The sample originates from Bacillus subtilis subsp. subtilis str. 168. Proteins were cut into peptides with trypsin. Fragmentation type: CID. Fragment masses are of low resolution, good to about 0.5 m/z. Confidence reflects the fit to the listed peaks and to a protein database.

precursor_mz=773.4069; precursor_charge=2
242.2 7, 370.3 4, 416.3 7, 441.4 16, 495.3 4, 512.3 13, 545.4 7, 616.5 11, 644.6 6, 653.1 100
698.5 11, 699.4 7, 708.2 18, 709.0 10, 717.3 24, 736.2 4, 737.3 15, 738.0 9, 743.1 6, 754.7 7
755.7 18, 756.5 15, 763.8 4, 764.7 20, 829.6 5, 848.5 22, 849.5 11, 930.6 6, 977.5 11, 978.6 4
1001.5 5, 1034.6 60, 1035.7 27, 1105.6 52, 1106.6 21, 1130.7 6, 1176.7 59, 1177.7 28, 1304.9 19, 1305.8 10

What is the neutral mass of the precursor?
Using (m/z − 1.00728) × 2, the mass is 1544.799 Da.

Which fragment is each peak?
[(416.3, "y3"), (545.4, "y4"), (616.5, "y5"), (848.5, "y7"), (977.5, "y8"), (1034.6, "y9"), (1105.6, "y10"), (1176.7, "y11"), (1304.9, "y12"), (653.1, "y12++"), (242.2, "b2"), (370.3, "b3"), (441.4, "b4"), (512.3, "b5"), (698.5, "b7"), (829.6, "b8"), (930.6, "b9"), (1001.5, "b10"), (1130.7, "b11"), (495.3, "b5-NH3"), (717.3, "y13++ or y6"), (764.7, "prec-H2O++"), (849.5, "y7 13C"), (978.6, "y8 13C"), (1035.7, "y9 13C"), (1106.6, "y10 13C"), (1177.7, "y11 13C"), (1305.8, "y12 13C")]

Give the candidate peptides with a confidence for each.
LQKAAGEMTAEQLR
Assignment confidence: 0.99

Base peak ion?
The peak at m/z 653.1 is the ion y12++, which here means the last 12 residues (KAAGEMTAEQLR), charge 2+.